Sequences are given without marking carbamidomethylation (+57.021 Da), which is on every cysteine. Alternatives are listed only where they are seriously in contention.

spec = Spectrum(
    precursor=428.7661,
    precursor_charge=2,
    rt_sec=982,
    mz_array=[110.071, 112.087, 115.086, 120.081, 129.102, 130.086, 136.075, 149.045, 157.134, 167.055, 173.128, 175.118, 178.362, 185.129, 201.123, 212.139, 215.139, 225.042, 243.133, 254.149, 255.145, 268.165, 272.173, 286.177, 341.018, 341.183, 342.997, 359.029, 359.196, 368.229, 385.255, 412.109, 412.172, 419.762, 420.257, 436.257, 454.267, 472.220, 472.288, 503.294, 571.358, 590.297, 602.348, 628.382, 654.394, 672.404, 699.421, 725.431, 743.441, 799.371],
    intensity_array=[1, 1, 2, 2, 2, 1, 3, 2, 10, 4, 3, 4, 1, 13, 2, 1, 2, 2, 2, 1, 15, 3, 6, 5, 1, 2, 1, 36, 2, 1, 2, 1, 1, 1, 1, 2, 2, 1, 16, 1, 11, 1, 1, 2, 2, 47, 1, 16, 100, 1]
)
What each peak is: 175.12 y1, 672.40 y6, 743.44 y7, 185.13 b2, 654.39 y6-H2O, 725.43 y7-H2O, 157.13 a2, 419.76 parent-H2O²⁺, 420.26 parent-NH3²⁺, 112.09 R-NH3 immonium
Top hit: IALALAER
Match probability: 0.30
Other contenders: LALALAER [0.30]

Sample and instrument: The specimen is from Vibrio cholerae O1 biovar El Tor str. N16961. Experimental condition: strain: N16961; material: membrane fraction; fraction: gel band 10. The protein sample was treated with trypsin for digestion. Spectrometer: Orbitrap Fusion Lumos.